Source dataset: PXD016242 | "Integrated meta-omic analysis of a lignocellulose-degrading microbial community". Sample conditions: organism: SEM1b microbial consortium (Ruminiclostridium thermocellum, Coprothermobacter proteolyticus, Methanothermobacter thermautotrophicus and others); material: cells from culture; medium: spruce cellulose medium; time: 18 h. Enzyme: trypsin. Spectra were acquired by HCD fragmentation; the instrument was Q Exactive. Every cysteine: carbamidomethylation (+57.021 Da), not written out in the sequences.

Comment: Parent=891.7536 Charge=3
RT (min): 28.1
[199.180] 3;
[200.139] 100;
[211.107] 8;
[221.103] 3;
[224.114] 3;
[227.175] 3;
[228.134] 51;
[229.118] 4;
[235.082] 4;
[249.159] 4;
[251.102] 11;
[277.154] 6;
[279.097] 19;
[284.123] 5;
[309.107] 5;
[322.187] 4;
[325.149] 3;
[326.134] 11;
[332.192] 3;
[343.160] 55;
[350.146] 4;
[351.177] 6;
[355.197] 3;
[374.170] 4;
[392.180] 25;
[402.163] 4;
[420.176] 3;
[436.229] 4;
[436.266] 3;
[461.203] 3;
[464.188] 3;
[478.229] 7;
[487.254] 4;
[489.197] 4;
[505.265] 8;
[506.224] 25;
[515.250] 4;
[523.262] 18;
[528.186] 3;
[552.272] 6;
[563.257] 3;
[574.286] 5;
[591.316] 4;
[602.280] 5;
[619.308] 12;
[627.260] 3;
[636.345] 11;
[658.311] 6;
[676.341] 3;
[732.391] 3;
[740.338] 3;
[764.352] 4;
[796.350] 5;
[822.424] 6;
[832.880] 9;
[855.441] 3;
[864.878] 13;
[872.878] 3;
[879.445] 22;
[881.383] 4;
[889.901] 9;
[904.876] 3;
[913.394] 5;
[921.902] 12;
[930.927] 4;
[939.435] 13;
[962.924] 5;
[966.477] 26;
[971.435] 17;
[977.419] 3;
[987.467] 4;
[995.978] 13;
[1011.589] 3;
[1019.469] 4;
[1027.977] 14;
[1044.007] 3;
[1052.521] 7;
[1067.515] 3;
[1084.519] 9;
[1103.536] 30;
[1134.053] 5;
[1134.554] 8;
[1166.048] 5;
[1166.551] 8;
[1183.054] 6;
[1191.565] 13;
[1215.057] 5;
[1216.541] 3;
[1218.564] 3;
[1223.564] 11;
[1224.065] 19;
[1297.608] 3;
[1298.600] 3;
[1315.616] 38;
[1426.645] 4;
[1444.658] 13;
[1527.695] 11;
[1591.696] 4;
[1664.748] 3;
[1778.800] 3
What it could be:
1) NIDYLIVNHM[+15.9949]EPDHSGWISNFR - very strong
Mods: oxidation on M10 | Chemical formula: C119H173N33O36S | Mass error: -1.9 ppm | Backbone bonds with an ion: 19 of 21 | Observed mass: 2672.239 Da | Order not fixed by the main ion series: N1-I2, F21-R22
Fragment assignments:
mz,ion
200.139,a2
343.160,b3
228.134,b2
1315.616,y11
1103.536,y9
966.477,y8
392.180,int(IDY)
506.224,b4
879.445,y7
279.097,int(DY)
1224.065,y20++ iso1
523.262,y4
971.435,y16++
1027.977,y17++
939.435,y16-CH4SO++
995.978,y17-CH4SO++
1191.565,y20-CH4SO++
864.878,y14++
1444.658,y12
619.308,b5
921.902,y15++
1223.564,y20++
326.134,b3-NH3
251.102,int(DY-CO)
636.345,y5
1527.695,y13-CH4SO
889.901,y15-CH4SO++
1084.519,y18++
832.880,y14-CH4SO++
505.265,int(IDYL)
1134.554,y19-CH4SO++ iso1
1166.551,y19++ iso1
211.107,b2-NH3
478.229,a4
1052.521,y18-CH4SO++
351.177,int(VNH)
277.154,int(YL)
552.272,y9++
822.424,y6
658.311,y11++
602.280,b5-NH3
1215.057,y20-NH3++
796.350,y13++
913.394,y15-NH3++
1134.053,y19-CH4SO++
1166.048,y19++
962.924,y16-NH3++
249.159,int(YL-CO)
322.187,y2
350.146,int(PDH)
1591.696,y13
1426.645,y12-H2O
591.316,a5
229.118,int(ID)
764.352,y13-CH4SO++
489.197,b4-NH3
436.229,y3
1298.600,y11-NH3
732.391,b6
528.186,int(NHM[+15.9949]E)
227.175,int(LI)
325.149,b3-H2O
1664.748,y14-CH4SO
1218.564,y10
1297.608,y11-H2O
1778.800,y15-CH4SO
199.180,int(LI-CO)